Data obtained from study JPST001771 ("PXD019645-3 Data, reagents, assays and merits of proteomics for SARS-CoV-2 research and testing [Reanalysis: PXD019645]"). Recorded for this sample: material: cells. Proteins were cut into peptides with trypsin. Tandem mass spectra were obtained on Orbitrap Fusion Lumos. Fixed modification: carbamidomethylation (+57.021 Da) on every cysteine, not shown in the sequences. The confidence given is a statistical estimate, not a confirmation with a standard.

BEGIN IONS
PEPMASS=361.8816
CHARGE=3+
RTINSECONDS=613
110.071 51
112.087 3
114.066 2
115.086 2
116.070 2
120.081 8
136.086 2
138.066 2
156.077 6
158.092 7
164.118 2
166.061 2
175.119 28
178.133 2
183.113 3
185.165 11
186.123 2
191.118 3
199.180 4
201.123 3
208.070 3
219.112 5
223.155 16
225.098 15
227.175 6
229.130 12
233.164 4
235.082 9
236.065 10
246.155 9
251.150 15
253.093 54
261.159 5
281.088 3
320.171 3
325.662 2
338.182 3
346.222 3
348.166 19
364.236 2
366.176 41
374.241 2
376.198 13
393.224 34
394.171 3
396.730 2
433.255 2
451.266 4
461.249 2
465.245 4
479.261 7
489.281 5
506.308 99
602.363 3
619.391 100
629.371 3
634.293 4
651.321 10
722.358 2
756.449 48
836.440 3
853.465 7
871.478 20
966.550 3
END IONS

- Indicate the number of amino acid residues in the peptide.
  Residue count: 9.

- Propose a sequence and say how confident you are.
  1. VLDHLLFAR, near certain, 99%

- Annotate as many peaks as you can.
  y5 = 619.391, y4 = 506.308, int DH = 253.093, immonium H = 110.071, y6 = 756.449, int LDH = 366.176, y3 = 393.224, y1 = 175.119, y7 = 871.478, int HL-CO = 223.155, int HL = 251.150, int DH-CO = 225.098, y3-NH3 = 376.198, y2-NH3 = 229.130, a2 = 185.165, y2 = 246.155, immonium F = 120.081, y1-NH3 = 158.092, int LDHL = 479.261, y7-H2O = 853.465, int LL = 227.175, int LF = 261.159, y4-NH3 = 489.281, int FA = 219.112, int LF-CO = 233.164, b4 = 465.245, int LL-CO = 199.180, y8-H2O = 966.550, int FA-CO = 191.118, immonium R-NH3 = 112.087, y5-NH3 = 602.363, int LLF = 374.241, int HLL = 364.236

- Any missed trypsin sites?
  No, none.

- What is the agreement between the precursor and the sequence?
  The error is -0.6 ppm, given a calculated m/z of 361.8818.

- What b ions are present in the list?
  b4.